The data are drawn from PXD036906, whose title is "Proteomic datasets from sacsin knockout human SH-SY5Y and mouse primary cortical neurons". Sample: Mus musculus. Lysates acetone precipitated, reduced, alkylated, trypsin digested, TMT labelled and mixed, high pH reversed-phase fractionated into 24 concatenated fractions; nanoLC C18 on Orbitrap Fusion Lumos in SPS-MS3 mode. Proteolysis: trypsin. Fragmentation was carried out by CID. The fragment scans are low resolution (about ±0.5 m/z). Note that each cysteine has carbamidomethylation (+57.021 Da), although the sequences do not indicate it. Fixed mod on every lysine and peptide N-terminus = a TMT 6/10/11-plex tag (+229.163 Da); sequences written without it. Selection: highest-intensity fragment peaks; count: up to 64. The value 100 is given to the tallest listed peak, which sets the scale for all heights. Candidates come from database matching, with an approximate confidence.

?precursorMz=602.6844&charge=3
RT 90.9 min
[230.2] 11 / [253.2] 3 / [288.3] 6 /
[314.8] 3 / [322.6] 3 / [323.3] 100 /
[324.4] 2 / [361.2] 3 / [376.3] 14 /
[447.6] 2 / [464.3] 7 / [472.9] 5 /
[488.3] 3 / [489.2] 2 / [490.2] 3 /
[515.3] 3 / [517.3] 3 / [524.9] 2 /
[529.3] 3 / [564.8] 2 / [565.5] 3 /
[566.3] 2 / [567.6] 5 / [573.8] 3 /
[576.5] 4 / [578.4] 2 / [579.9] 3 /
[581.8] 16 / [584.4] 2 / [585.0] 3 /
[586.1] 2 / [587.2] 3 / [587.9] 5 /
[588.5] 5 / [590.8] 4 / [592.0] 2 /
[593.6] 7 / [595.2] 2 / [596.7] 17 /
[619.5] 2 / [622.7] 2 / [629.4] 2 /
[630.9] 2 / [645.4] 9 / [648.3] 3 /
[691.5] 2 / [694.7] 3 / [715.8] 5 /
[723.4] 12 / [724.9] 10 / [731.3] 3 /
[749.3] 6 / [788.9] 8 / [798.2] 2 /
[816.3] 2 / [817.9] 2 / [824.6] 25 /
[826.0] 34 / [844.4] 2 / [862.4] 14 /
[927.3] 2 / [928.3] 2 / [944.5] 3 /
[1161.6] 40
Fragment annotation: y1 +K 376.3, y3^2 +LR 323.3, y6 +PSD 944.5, y6^2 472.9, y7^2 +L 529.3, y8^2 +T 579.9, y11^2 +GVM 723.4, b1 +M 361.2, b3 +GV 517.3, b4 +M 648.3, b5 +T 749.3, b6 +L 862.4, b9 +PSD 1161.6, b11^2 +LR 715.8, b6-H2O 844.4, y3 or y9^2 645.4, parent-H2O^3 596.7
Ranked matches:
#1 MGVMTLPSDLRK | 99%
Modifications: only the fixed ones
Formula: C73[13C]8H142N18[15N]2O21S2
Precursor mass error: +0.3 ppm
Explained intensity: 52%
Backbone bonds with an ion: 7 of 11
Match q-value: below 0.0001